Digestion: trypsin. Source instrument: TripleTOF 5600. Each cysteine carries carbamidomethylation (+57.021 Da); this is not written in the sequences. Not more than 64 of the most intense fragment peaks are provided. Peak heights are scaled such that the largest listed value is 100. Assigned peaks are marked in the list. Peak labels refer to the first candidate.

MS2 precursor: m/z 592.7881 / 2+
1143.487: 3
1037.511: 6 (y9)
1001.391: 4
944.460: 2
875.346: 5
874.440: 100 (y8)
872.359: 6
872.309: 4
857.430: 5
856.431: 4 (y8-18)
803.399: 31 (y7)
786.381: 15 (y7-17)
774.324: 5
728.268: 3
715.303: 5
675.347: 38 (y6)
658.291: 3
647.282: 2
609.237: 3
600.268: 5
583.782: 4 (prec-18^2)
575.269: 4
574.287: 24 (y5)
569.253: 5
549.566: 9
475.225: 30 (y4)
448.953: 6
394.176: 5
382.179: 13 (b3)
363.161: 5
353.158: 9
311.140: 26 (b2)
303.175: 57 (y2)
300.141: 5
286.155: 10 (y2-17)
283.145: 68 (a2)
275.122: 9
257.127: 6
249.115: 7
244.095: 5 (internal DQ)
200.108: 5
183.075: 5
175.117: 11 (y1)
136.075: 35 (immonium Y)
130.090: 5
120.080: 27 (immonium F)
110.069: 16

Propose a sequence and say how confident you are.
1) FYAQTVGDQR, 99%

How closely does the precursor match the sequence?
The m/z calculates to 592.7884, so the error is -0.5 ppm.

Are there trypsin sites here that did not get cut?
No missed sites.

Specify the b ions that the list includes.
b2 and b3.